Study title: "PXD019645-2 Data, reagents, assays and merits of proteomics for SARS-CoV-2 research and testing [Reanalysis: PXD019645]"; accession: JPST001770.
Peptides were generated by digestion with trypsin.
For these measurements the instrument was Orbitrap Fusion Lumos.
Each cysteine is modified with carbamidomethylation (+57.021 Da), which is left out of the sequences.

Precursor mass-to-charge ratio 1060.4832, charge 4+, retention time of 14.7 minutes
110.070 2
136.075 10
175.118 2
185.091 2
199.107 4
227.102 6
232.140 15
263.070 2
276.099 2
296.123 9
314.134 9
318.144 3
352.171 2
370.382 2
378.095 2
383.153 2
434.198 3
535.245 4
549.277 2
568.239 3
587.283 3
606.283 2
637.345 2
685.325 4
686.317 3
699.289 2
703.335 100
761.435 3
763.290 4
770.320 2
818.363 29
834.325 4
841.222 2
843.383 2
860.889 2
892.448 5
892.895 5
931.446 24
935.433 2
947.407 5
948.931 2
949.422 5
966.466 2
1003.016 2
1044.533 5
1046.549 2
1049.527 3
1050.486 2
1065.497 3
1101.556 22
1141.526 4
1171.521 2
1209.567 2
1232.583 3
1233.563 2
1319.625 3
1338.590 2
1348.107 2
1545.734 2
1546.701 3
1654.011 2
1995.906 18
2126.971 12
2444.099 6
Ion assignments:
175.118 y1+ +R
232.140 y2+ +G
434.198 y4+ +SD
535.245 y5+ +T
606.283 y6+ +A
703.335 y7+ +P
352.171 y7++
818.363 y8+ +D
931.446 y9+ +L
1044.533 y10+ +L
1101.556 y11+ +G
1232.583 y12+ +M
1319.625 y13+ +S
1545.734 y15+ +PE
263.070 b2+ +M[Oxidation]D
378.095 b3+ +D
763.290 b7+
834.325 b8+ +A
947.407 b9+ +I
948.931 b18++
1995.906 b19+ +V
2126.971 b20+ +M
2444.099 b23+ +PGY
685.325 y7-H2O+
686.317 y7-NH3+
699.289 b7-CH4SO+
1338.590 b25-H2O++
185.091 int. PS
199.107 int. PE-CO
227.102 int. PE
276.099 int. SMG
296.123 int. SPE-H2O
314.134 int. SPE
318.144 int. PGY
549.277 int. PSAGVH
568.239 int. PGYYS
110.070 H immonium
136.075 Y immonium
Leading candidate: M[Oxidation]DDKDAAAICQPSAGVHIVMPGYYSPESMGLLDPATSDGR
Probability correct: 99%
Molecular formula: C179H280N48O63S4
Theoretical neutral mass: 4237.9065 Da
Bond coverage: 22 of 39